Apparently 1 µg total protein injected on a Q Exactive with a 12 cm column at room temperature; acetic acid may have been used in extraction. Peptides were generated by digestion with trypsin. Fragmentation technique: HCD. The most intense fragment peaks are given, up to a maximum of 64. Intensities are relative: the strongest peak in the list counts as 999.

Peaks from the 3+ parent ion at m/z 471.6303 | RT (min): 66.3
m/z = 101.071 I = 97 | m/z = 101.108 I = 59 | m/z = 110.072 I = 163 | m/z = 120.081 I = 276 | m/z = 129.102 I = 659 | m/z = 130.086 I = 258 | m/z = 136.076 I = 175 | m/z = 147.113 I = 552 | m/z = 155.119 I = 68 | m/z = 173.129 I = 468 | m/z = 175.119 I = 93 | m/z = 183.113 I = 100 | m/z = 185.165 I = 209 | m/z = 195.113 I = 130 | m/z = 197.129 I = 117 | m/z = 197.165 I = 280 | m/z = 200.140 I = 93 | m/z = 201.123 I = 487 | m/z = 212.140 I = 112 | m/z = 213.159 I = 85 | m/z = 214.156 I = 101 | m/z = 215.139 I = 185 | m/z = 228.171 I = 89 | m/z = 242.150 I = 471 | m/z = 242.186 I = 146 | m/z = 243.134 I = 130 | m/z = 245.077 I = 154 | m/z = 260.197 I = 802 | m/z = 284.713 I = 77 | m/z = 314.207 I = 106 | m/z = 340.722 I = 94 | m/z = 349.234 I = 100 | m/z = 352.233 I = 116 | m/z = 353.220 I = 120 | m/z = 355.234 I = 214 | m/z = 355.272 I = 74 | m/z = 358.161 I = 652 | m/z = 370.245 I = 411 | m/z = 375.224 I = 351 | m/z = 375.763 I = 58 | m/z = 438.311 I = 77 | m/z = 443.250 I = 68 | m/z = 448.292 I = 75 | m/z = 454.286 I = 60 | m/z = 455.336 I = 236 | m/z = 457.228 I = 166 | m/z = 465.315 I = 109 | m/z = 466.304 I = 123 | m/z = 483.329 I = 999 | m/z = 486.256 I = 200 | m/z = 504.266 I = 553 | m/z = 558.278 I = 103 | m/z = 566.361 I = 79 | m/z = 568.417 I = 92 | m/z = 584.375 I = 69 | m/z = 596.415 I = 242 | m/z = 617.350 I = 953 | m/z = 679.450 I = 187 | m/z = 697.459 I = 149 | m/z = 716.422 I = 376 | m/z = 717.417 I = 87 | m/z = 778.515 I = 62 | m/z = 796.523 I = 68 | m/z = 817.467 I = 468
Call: KLQIITVIEDLK
Estimated probability: 99%
Elemental formula: C65H117N15O19; Monoisotopic mass: 1411.8650 Da; Share of listed intensity explained: 85%; Residues the ladder does not order: K1-L2
Identified fragments:
m/z = 101.071 I = 97 ann = immonium Q | m/z = 101.108 I = 59 ann = a1 | m/z = 110.072 I = 163 ann = unassigned | m/z = 120.081 I = 276 ann = unassigned | m/z = 129.102 I = 659 ann = y1-18 | m/z = 130.086 I = 258 ann = y1-17 | m/z = 136.076 I = 175 ann = unassigned | m/z = 147.113 I = 552 ann = y1 | m/z = 155.119 I = 68 ann = unassigned | m/z = 173.129 I = 468 ann = int TV-28 | m/z = 175.119 I = 93 ann = unassigned | m/z = 183.113 I = 100 ann = int TV-18 | m/z = 185.165 I = 209 ann = int VI-28 | m/z = 195.113 I = 130 ann = unassigned | m/z = 197.129 I = 117 ann = int IT-18 | m/z = 197.165 I = 280 ann = unassigned | m/z = 200.140 I = 93 ann = unassigned | m/z = 201.123 I = 487 ann = int TV | m/z = 212.140 I = 112 ann = unassigned | m/z = 213.159 I = 85 ann = int VI | m/z = 214.156 I = 101 ann = int LQ-28 | m/z = 215.139 I = 185 ann = int IT | m/z = 228.171 I = 89 ann = unassigned | m/z = 242.150 I = 471 ann = int LQ | m/z = 242.186 I = 146 ann = b2 | m/z = 243.134 I = 130 ann = int IE | m/z = 245.077 I = 154 ann = int ED | m/z = 260.197 I = 802 ann = y2 | m/z = 284.713 I = 77 ann = unassigned | m/z = 314.207 I = 106 ann = int ITV | m/z = 340.722 I = 94 ann = b6-17(2+) | m/z = 349.234 I = 100 ann = b6(2+) | m/z = 352.233 I = 116 ann = b3-18 | m/z = 353.220 I = 120 ann = b3-17 | m/z = 355.234 I = 214 ann = int LQI | m/z = 355.272 I = 74 ann = unassigned | m/z = 358.161 I = 652 ann = int IED | m/z = 370.245 I = 411 ann = b3 | m/z = 375.224 I = 351 ann = y3 | m/z = 375.763 I = 58 ann = unassigned | m/z = 438.311 I = 77 ann = unassigned | m/z = 443.250 I = 68 ann = int TVIE | m/z = 448.292 I = 75 ann = unassigned | m/z = 454.286 I = 60 ann = unassigned | m/z = 455.336 I = 236 ann = a4 | m/z = 457.228 I = 166 ann = int VIED | m/z = 465.315 I = 109 ann = b4-18 | m/z = 466.304 I = 123 ann = b4-17 | m/z = 483.329 I = 999 ann = b4 | m/z = 486.256 I = 200 ann = y4-18 | m/z = 504.266 I = 553 ann = y4 | m/z = 558.278 I = 103 ann = unassigned | m/z = 566.361 I = 79 ann = unassigned | m/z = 568.417 I = 92 ann = a5 | m/z = 584.375 I = 69 ann = unassigned | m/z = 596.415 I = 242 ann = b5 | m/z = 617.350 I = 953 ann = y5 | m/z = 679.450 I = 187 ann = b6-18 | m/z = 697.459 I = 149 ann = b6 | m/z = 716.422 I = 376 ann = y6 | m/z = 717.417 I = 87 ann = unassigned | m/z = 778.515 I = 62 ann = b7-18 | m/z = 796.523 I = 68 ann = b7 | m/z = 817.467 I = 468 ann = y7